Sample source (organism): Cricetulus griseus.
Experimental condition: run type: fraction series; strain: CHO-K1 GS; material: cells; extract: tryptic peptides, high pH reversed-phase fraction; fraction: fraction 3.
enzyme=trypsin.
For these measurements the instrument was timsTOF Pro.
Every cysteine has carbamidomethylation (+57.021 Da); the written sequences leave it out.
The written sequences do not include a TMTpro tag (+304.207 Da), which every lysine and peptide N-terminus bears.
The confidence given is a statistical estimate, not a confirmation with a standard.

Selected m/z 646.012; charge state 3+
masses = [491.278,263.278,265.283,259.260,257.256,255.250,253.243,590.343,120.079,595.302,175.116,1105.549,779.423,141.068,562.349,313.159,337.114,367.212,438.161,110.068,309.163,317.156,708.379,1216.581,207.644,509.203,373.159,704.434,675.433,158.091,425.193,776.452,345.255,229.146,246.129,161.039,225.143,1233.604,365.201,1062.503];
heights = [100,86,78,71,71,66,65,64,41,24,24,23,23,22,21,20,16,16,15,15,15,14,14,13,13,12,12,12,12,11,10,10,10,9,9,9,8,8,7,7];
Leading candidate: ADVIQAT(-h2o)GDAICIFR
How sure: possible, 55%
Other candidates: ADVIQATGD(-h2o)AICIFR (unlikely, 30%)
From protein: FACT complex subunit SSRP1 (Ssrp1, G3HRJ1)
Location: 189-203
Precursor neutral mass: 1935.014 Da
Identified fragments for the first candidate:
  120.08 F immonium
  158.09 y_1-NH3
  175.12 y_1
  491.28 b_2
  562.35 a_3
  590.34 b_3
  595.30 y_4
  708.38 y_5
  779.42 y_6
  1105.55 y_10
  1216.58 y_11-NH3
  1233.60 y_11